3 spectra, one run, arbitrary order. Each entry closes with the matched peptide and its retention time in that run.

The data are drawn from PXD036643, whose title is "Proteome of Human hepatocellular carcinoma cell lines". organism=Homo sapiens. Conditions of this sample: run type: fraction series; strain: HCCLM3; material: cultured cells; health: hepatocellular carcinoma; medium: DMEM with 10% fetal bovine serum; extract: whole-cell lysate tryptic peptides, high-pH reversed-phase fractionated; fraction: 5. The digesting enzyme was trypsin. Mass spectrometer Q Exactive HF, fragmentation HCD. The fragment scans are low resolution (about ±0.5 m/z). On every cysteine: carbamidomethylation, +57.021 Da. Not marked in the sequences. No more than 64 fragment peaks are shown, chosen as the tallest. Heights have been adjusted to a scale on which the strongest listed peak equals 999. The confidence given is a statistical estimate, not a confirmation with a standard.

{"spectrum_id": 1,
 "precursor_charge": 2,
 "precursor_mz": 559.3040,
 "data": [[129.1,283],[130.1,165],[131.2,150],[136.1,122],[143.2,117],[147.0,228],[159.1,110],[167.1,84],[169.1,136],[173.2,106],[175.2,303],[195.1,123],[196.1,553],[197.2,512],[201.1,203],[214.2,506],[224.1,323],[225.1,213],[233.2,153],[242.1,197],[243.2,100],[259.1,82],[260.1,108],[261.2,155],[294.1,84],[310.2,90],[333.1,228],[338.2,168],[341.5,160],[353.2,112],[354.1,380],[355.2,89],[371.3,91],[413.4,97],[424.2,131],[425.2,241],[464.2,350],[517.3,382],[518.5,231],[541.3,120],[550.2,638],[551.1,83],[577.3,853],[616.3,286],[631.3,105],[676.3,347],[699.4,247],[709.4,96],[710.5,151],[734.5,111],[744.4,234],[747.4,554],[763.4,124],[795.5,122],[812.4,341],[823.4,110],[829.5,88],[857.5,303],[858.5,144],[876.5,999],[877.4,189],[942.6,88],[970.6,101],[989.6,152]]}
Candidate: QLEAVLMGTR - 0.99
Assigned peaks: y1 = 175.2; y3 = 333.1; y4 = 464.2; y5 = 577.3; y6 = 676.3; y7 = 747.4; y8 = 876.5; y9 = 989.6; b2 = 242.1; b3 = 371.3; b5 = 541.3; y2-17 = 259.1; b2-18 = 224.1; b3-18 = 353.2; b3-17 = 354.1; b4-18 = 424.2; b4-17 = 425.2; a2 = 214.2; prec-18^2 = 550.2; b3-17 isotope = 355.2; y8 isotope = 877.4
Eluted at 48.3 min

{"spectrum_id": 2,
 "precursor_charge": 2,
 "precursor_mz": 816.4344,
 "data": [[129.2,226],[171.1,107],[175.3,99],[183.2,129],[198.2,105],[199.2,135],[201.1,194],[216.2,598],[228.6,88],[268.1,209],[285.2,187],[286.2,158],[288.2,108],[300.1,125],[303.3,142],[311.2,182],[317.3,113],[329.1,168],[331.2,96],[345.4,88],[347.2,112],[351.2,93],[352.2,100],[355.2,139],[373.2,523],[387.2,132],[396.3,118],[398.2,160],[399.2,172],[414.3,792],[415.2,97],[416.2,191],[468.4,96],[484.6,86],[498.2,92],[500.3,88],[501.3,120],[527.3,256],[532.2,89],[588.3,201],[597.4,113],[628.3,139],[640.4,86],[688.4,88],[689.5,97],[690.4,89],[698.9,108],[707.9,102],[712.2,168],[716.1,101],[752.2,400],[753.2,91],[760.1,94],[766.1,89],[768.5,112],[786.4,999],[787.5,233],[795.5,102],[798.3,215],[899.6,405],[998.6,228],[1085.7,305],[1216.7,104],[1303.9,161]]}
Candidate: LSQSMSVLPTSKPEK - 0.99
Assigned peaks: y3 = 373.2; y4 = 501.3; y5 = 588.3; y6 = 689.5; y7 = 786.4; y8 = 899.6; y9 = 998.6; y10 = 1085.7; y11 = 1216.7; y14^2 = 760.1; b2 = 201.1; b3 = 329.1; b4 = 416.2; y1-18 = 129.2; y3-18 = 355.2; y7-18 = 768.5; b2-18 = 183.2; b3-18 = 311.2; b4-18 = 398.2; b4-17 = 399.2; y7 isotope = 787.5
Eluted at 34.0 min

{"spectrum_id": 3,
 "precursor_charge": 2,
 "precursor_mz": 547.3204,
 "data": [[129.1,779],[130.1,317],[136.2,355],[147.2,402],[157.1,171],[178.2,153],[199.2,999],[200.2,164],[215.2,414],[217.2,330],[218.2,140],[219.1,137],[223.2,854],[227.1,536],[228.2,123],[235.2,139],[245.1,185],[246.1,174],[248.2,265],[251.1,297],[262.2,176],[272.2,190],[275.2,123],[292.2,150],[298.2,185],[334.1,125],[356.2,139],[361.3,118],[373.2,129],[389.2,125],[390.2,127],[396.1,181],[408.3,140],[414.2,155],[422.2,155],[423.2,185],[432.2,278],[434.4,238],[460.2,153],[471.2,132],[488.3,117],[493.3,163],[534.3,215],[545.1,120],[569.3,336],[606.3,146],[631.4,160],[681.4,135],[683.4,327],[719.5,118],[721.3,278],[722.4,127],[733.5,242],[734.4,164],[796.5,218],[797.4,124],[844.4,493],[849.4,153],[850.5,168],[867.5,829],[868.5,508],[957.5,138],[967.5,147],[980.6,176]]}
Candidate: LLALNHGLDK - 0.99
Assigned peaks: y1 = 147.2; y2 = 262.2; y4 = 432.2; y5 = 569.3; y6 = 683.4; y7 = 796.5; y8 = 867.5; y8^2 = 434.4; y9 = 980.6; b2 = 227.1; b3 = 298.2; b7 = 719.5; y1-18 = 129.1; y2-17 = 245.1; y8-18 = 849.4; y8-17 = 850.5; a2 = 199.2; y7 isotope = 797.4; y8 isotope = 868.5
Eluted at 35.0 min